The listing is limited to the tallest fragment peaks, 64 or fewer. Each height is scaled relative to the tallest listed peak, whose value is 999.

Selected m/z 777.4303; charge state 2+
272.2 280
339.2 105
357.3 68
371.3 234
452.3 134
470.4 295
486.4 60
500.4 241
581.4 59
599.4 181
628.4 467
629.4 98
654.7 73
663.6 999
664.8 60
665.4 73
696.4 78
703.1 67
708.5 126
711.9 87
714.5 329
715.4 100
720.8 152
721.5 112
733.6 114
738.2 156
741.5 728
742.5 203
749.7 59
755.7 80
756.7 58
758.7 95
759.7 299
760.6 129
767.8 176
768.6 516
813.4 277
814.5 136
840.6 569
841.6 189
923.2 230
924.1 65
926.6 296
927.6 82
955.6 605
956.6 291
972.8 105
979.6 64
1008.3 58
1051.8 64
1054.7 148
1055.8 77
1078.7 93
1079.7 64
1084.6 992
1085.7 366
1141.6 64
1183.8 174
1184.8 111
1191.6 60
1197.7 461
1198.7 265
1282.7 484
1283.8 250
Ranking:
#1 LDKLEDVLQEVPR [near certain, 99%]
Chemical formula: C68H116N18O23 | Precursor mass error: -0.0 ppm | Intensity explained: 79% | Backbone bonds with an ion: 10 of 12 | Taxon: Butyrivibrio fibrisolvens | Precursor neutral mass: 1552.846 Da | Order not fixed by the main ion series: L1-D2, P12-R13
Peak labels: 272.2 (y(2)), 339.2 (b(3)-18), 357.3 (b(3)), 371.3 (y(3)), 452.3 (b(4)-18), 470.4 (b(4)), 500.4 (y(4)), 581.4 (b(5)-18), 599.4 (b(5)), 628.4 (y(5)), 629.4 (y(5) M+1), 663.6 (y(11)^2), 696.4 (b(6)-18), 714.5 (b(6)), 715.4 (b(6) M+1), 741.5 (y(6)), 742.5 (y(6) M+1), 768.6 (prec-18^2), 813.4 (b(7)), 814.5 (b(7) M+1), 840.6 (y(7)), 841.6 (y(7) M+1), 926.6 (b(8)), 927.6 (b(8) M+1), 955.6 (y(8)), 956.6 (y(8) M+1), 1054.7 (b(9)), 1055.8 (b(9) M+1), 1084.6 (y(9)), 1085.7 (y(9) M+1), 1183.8 (b(10)), 1184.8 (b(10) M+1), 1197.7 (y(10)), 1198.7 (y(10) M+1), 1282.7 (b(11)), 1283.8 (b(11) M+1)

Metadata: For digestion, trypsin was used. Fragmentation used: CID. MS2 resolution: low (0.5 m/z tolerance).